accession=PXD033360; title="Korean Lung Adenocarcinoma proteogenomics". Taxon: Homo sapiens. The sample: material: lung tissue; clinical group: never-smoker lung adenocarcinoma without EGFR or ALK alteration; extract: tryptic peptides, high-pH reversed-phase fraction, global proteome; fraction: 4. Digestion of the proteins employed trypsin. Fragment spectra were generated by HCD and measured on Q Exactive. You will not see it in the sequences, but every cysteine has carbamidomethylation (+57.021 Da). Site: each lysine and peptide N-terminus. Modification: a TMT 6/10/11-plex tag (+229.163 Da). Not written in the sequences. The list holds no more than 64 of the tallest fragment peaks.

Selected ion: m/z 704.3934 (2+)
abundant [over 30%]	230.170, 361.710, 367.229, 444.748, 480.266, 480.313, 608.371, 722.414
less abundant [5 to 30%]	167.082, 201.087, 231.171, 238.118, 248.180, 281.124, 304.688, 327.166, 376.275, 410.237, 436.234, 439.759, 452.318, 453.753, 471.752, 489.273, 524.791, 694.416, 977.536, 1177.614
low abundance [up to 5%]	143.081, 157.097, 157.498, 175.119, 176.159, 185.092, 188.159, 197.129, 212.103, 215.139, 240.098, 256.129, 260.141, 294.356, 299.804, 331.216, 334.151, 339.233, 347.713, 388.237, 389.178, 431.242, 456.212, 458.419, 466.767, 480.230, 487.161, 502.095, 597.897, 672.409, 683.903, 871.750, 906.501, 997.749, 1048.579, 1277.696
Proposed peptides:
1) HIQNPSAAELV (secure)
Molecular formula: C59[13C]4H103N16[15N]O19 | Intensity explained: 68% | Bond coverage: 9 of 10 | Species: Homo sapiens | Observed mass: 1406.772 Da | Peptide ends: one end was not made by the enzyme | Order taken from the database: L10-V11
Fragment assignments: 722.414 b4, 444.748 b6-H2O 2+, 480.266 b7-H2O 2+, 230.170 whole tag, 608.371 b3, 480.313 b2, 367.229 b1, 410.237 b5 2+, 453.753 b6 2+, 167.082 int. PS-H2O, 238.118 int. PSA-H2O, 231.171 y2, 977.536 b7, 524.791 b8 2+, 452.318 a2, 1177.614 b9, 327.166 int. PSAA, 201.087 int. AE, 489.273 b7 2+, 694.416 a4, 256.129 int. PSA, 1048.579 b8, 185.092 int. PS, 339.233 a1, 906.501 b6, 157.097 int. PS-CO, 143.081 int. AA, 212.103 int. NP, 456.212 int. PSAAE